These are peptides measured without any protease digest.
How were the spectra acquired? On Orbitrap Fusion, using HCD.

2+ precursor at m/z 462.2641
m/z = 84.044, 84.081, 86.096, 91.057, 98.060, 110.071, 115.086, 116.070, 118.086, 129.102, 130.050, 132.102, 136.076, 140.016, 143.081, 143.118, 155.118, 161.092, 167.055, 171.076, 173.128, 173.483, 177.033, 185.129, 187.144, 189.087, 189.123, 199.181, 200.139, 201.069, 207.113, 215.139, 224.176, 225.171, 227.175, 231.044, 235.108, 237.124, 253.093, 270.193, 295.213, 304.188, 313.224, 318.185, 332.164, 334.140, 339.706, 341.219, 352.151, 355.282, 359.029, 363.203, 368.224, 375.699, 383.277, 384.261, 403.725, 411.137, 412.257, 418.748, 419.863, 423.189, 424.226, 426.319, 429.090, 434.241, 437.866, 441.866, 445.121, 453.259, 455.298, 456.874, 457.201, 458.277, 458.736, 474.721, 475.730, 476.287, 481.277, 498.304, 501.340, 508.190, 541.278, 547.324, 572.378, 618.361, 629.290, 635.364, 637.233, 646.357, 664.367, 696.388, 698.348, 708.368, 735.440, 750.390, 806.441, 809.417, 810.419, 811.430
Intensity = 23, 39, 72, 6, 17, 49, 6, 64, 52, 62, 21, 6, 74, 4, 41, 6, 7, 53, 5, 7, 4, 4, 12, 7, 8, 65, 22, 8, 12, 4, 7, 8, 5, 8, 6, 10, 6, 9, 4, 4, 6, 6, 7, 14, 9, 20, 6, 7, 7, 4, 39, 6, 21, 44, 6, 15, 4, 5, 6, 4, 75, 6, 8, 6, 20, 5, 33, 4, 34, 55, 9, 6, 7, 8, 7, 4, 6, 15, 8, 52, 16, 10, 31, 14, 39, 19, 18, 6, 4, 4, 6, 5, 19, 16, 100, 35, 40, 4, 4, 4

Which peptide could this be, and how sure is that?
STYAKLAAV
How sure: 99%

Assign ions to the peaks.
* 735.440 = y7
* 136.076 = immonium Y
* 86.096 = immonium L/I
* 189.087 = b2
* 453.259 = precursor-H2O^2+
* 161.092 = a2
* 118.086 = y1
* 806.441 = b8
* 572.378 = y6
* 84.081 = immonium K-NH3
* 189.123 = y2
* 368.224 = y7^2+
* 334.140 = b3-H2O
* 501.340 = y5
* 476.287 = int. YAKL
* 384.261 = int. AKLA
* 313.224 = int. AKL
* 171.076 = b2-H2O
* 352.151 = b3
* 423.189 = b4
* 664.367 = b6
* 363.203 = int. YAK
* 403.725 = b8^2+
* 418.748 = y8^2+
* 646.357 = b6-H2O

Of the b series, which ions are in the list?
b2, b3, b4, b6 and b8.

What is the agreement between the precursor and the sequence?
The error is +1.4 ppm, given a calculated m/z of 462.2635.

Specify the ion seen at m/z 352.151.
It is b3 at m/z 352.151: the first 3 residues (STY), charge 1+.

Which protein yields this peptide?
Vesicle-trafficking protein SEC22b (SEC22B, O75396), residues 191 to 199.